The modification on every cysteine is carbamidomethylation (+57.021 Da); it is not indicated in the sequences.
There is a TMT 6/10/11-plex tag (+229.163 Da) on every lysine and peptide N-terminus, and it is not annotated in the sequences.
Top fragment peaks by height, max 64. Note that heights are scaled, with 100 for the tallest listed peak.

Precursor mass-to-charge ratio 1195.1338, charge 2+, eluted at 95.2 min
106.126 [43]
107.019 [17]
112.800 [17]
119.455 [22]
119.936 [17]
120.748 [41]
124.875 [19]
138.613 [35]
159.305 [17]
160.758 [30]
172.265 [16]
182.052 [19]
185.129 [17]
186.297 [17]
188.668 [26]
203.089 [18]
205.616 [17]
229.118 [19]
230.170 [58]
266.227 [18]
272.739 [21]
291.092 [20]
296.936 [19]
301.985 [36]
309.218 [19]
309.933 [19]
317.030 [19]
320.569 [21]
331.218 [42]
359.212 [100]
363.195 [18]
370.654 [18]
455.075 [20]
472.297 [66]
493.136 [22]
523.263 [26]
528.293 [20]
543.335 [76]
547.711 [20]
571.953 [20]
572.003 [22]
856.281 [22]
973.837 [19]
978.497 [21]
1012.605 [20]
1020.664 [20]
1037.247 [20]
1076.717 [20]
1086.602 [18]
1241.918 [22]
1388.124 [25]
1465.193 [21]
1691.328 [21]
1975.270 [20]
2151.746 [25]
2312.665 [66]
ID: ELAIQVNEAVDLLNDYNAR
Estimated confidence: high, 90%
Modifications: only the fixed ones | Formula: C101[13C]4H170N27[15N]O35 | Monoisotopic mass: 2388.2488 Da | Precursor error: +1.8 ppm | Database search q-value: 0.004 | Precursor neutral mass: 2388.253 Da
Fragment matches: 230.170 [cleaved tag] | 331.218 [a1] | 359.212 [b1] | 472.297 [b2] | 523.263 [y4] | 543.335 [b3] | 978.497 [y8]

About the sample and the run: Organism of origin: Drosophila melanogaster. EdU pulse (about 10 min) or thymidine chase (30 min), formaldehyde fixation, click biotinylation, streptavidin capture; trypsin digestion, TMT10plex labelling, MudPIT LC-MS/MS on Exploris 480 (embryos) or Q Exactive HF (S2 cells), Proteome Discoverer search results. Conditions of this sample: material: whole embryos; time: 3-5 h after egg laying (post-MZT); extract: iPOND streptavidin pull-down of EdU-labelled nascent chromatin; multiplexed conditions: EdU pulse and thymidine chase replicates. Protease for the digest: trypsin. Fragmentation was carried out by HCD.